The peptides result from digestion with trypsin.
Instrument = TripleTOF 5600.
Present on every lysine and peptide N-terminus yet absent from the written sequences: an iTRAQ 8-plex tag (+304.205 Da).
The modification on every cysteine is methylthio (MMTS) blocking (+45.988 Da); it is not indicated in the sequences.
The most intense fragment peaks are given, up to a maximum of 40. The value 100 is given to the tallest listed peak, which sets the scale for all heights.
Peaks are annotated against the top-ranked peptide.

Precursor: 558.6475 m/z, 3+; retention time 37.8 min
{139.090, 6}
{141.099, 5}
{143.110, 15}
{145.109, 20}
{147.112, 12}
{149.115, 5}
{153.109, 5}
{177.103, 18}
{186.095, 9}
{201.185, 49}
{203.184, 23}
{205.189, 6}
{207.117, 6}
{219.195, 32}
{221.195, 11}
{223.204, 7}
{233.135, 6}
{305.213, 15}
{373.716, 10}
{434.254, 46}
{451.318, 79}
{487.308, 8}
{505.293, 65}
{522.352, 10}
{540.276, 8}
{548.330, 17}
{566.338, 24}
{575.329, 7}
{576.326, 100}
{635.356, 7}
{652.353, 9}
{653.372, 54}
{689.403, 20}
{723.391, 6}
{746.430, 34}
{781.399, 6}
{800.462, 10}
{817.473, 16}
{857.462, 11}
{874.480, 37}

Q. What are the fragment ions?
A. {"y1": 451.318, "y2": 566.338, "y3": 653.372, "y5": 857.462, "b1": 434.254, "b2": 505.293, "b3": 576.326, "b4": 689.403, "b5": 746.430, "b6": 817.473, "b7": 874.480, "y3-H2O": 635.356, "a3": 548.330, "intact tag": 305.213}

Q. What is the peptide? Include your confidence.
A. EAALGAGFSDK (almost certain, 99%)

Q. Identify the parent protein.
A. Trifunctional enzyme subunit beta, mitochondrial (HADHB, P55084), residues 118 to 128.